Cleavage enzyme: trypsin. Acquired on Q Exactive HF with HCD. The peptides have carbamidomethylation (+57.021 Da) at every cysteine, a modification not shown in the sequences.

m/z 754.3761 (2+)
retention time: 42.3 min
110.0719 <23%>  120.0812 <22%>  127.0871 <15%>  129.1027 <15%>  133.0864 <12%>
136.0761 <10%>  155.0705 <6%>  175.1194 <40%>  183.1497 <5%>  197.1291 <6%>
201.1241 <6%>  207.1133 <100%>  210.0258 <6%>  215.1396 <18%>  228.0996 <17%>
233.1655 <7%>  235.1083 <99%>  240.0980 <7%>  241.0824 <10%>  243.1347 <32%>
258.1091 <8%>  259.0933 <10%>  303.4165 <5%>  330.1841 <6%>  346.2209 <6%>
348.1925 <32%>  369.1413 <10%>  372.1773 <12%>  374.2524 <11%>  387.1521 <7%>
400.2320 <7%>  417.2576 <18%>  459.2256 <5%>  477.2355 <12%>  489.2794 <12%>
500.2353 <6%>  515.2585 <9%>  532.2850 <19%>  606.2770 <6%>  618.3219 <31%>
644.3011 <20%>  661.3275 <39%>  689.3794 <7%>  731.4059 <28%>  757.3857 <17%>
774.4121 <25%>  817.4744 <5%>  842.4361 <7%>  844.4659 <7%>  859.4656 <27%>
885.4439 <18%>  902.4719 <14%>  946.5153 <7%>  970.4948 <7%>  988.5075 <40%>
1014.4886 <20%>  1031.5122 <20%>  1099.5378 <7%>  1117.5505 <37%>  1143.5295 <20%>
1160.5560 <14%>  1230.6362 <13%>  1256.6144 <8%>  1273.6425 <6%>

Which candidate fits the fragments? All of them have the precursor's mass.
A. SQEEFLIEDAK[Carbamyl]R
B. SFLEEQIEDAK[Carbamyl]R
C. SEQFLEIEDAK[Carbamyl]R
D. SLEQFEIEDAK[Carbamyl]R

B; SFLEEQIEDAK[Carbamyl]R. Count of matched b and y ions: 6 for A, 14 for B, 6 for C and 7 for D.

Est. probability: 0.90
Interpreted peaks: immonium F at 120.0812 | y1 at 175.1194 | a2 at 207.1133 | int(LE-CO) at 215.1396 | b2 at 235.1083 | int(EQ-H2O) at 240.0980 | int(EE-H2O) at 241.0824 | int(LE) at 243.1347 | int(EQ) at 258.1091 | int(EE) at 259.0933 | b3-H2O at 330.1841 | y2 at 346.2209 | b3 at 348.1925 | int(EEQ-H2O) at 369.1413 | int(LEE) at 372.1773 | int(EEQ) at 387.1521 | y3-NH3 at 400.2320 | y3 at 417.2576 | b4-H2O at 459.2256 | b4 at 477.2355 | int(LEEQ) at 500.2353 | y4-NH3 at 515.2585 | y4 at 532.2850 | b5 at 606.2770 | y5-NH3 at 644.3011 | y5 at 661.3275 | y6-NH3 at 757.3857 | y6 at 774.4121 | y7-NH3 at 885.4439 | y7 at 902.4719 | y8-NH3 at 1014.4886 | y8 at 1031.5122 | y9-NH3 at 1143.5295 | y9 at 1160.5560 | y10-NH3 at 1256.6144 | y10 at 1273.6425